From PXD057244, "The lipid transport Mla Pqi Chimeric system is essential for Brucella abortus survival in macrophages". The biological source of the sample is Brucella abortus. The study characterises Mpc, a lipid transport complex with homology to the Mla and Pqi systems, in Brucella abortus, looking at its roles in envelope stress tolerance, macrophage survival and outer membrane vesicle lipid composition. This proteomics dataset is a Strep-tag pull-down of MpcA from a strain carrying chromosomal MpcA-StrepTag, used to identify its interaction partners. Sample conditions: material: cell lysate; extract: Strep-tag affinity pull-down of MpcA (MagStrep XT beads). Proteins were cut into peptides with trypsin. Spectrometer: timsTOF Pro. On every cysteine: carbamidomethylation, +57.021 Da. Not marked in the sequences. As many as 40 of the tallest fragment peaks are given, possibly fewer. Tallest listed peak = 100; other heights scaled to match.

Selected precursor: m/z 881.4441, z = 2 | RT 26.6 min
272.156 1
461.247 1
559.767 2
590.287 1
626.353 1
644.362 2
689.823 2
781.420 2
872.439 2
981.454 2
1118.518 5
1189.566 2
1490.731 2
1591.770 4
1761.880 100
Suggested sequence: GITISTAHVEYETANR [0.90]
Modifications: none; Calculated mass: 1760.8693 Da; Error: +2.5 ppm; Backbone bonds with an ion: 7 of 15; Source protein: Elongation factor Tu (tuf1, Q2YM08); Neutral mass: 1760.874 Da
Peak labels: [(272.156, "b3+"), (461.247, "y4+"), (559.767, "y9++"), (590.287, "y5+"), (626.353, "b7-H2O+"), (644.362, "b7+"), (781.420, "b8+"), (872.439, "parent-H2O++"), (981.454, "y8+"), (1118.518, "y9+"), (1189.566, "y10+"), (1490.731, "y13+"), (1591.770, "y14+"), (1761.880, "parent+")]